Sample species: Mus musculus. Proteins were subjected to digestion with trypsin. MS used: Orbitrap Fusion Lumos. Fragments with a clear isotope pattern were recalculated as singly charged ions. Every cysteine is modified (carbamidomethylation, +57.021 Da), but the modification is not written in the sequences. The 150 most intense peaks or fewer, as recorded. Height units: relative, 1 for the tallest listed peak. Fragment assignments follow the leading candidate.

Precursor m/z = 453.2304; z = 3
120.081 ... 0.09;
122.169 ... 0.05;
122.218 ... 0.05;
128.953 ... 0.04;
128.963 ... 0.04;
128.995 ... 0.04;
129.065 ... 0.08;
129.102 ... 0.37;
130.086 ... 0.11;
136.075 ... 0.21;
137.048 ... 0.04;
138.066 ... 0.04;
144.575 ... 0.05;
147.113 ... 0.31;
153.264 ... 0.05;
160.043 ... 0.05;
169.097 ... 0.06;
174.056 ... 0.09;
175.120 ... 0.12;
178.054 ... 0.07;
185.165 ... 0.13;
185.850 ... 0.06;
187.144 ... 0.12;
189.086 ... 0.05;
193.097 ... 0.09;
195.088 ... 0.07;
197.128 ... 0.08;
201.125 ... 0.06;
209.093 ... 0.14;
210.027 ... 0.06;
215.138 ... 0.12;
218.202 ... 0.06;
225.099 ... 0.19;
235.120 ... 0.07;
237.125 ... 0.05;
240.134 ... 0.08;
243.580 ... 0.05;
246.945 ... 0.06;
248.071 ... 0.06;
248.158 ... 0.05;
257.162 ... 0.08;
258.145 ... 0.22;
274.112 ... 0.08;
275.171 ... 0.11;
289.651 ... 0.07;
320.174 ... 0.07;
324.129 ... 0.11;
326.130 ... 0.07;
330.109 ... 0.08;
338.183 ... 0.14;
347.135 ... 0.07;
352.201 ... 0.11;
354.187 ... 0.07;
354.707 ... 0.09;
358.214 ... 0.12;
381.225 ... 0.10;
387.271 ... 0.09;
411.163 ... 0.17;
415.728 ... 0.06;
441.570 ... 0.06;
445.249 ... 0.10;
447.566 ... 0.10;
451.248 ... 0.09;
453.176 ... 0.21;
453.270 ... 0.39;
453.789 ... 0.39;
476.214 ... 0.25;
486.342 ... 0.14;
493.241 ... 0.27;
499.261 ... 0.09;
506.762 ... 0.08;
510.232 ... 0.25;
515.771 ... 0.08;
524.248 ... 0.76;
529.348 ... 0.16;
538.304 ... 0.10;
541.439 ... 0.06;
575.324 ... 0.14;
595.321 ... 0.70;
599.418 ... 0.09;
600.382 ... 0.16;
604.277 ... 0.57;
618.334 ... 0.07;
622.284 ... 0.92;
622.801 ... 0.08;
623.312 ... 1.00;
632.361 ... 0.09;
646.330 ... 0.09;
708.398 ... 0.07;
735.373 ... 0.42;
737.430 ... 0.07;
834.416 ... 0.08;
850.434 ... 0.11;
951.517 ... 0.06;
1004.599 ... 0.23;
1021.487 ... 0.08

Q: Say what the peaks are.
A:
- 147.113: y1+ +K
- 275.171: y2+ +Q
- 493.241: y3+ +W[Dioxidation]
- 622.284: y4+ +E
- 735.373: y5+ +L
- 622.801: y10++
- 201.125: b2+ +IS
- 338.183: b3+ +H
- 524.248: b5+ +GE
- 623.312: b6+ +V
- 129.102: y1-H2O+
- 130.086: y1-NH3+
- 257.162: y2-H2O+
- 258.145: y2-NH3+
- 476.214: y3-NH3+
- 604.277: y4-H2O+
- 320.174: b3-H2O+
- 595.321: a6+
- 195.088: internal HG
- 225.099: internal SH
- 324.129: internal HGE
- 347.135: internal W[Dioxidation]Q
- 411.163: internal SHGE

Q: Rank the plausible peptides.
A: ISHGEVLEW[Dioxidation]QK, probable, 90%